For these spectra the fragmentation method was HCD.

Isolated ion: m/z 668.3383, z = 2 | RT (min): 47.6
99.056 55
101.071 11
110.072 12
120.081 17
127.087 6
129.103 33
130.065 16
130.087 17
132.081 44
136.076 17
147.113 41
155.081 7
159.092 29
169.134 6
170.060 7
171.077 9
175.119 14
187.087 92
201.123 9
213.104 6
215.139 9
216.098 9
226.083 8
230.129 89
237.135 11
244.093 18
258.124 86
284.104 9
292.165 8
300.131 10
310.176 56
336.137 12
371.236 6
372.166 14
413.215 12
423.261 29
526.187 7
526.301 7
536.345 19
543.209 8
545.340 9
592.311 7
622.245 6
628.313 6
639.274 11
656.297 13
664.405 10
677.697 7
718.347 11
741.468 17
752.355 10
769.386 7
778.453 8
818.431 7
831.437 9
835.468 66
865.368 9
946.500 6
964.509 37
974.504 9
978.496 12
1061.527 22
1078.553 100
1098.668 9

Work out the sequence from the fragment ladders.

The 2+ precursor ion, m/z 668.3383, has neutral mass 1334.662 Da.

Series: y; read from: C-terminus; start: water plus a proton (19.018):
y1 147.113: +128.095 = K
y2 310.176: +163.063 = Y
y3 423.261: +113.085 = L/I
y4 536.345: +113.084 = L/I
y5 664.405: +128.060 = Q
y6 778.453: +114.048 = N
y7 835.468: +57.015 = G
y8 964.509: +129.041 = E
y9 1078.553: +114.044 = N
Last y ion to whole peptide (MH+): 257.12 = perhaps A + W, or E + Q (order unknown)

b series, reading in from the N-terminus, initial value a proton (1.007):
b2 258.124: +257.117 = perhaps A + W, or E + Q (order unknown)
b3 372.166: +114.042 = N

Combined: <257.117>NEGNQLLYK. These steps give only the mass of each gap. L = Leu or Ile.

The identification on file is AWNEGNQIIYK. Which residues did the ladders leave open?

AW accounts for the 257.117 gap (calc. 257.116).
Total: 1334.662 Da calculated, 1334.662 Da from the precursor.

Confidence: confident
Fragment matches:
imm. Q	101.071
y1-H2O	129.103
y1-NH3	130.087
imm. Y	136.076
y1	147.113
imm. W	159.092
internal NE-CO	216.098
internal NE-H2O	226.083
a2	230.129
internal NE	244.093
b2	258.124
y2-H2O	292.165
internal GNQ	300.131
y2	310.176
b3	372.166
internal GNQI	413.215
y3	423.261
y4	536.345
y5	664.405
y6	778.453
y7	835.468
y8-H2O	946.500
y8	964.509
y9-NH3	1061.527
y9	1078.553